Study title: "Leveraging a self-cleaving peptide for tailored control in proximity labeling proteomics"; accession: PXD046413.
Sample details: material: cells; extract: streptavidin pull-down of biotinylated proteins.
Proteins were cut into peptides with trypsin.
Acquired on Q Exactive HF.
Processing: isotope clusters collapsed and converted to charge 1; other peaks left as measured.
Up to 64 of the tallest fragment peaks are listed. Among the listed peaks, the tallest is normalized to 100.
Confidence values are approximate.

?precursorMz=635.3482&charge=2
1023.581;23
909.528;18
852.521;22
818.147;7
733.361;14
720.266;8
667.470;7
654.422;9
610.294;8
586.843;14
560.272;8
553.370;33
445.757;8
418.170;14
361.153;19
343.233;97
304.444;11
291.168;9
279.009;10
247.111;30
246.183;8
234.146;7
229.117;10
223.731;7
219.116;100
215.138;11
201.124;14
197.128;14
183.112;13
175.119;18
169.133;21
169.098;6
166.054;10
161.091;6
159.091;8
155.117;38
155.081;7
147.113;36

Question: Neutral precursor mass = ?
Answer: 1268.682 Da; that is (m/z − 1.00728) times 2.

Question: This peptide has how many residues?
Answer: Peptide length = 12 residues.

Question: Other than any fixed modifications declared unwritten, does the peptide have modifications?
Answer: Yes - oxidation on M1.

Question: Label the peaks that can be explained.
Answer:
m/z 219.116: a2
m/z 343.233: y3
m/z 147.113: y1
m/z 553.370: y5
m/z 247.111: b2
m/z 1023.581: y10
m/z 852.521: y8
m/z 169.133: int PV-CO
m/z 361.153: b3
m/z 909.528: y9
m/z 418.170: b4
m/z 197.128: int PV
m/z 183.112: b2-CH4SO
m/z 654.422: y6
m/z 246.183: y2
m/z 155.081: int GP

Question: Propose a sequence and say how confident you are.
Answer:
1. M[Oxidation]VNGPTTPIPVK, probability 0.99

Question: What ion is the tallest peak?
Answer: Peak m/z 219.116 -> a2: the first 2 residues (MV), charge 1+, minus CO.

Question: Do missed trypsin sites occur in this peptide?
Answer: The peptide contains none.

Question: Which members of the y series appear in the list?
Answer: y1, y2, y3, y5, y6, y8, y9 and y10.

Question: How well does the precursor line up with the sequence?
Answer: The calculated m/z is 635.3472, so the error is +1.6 ppm.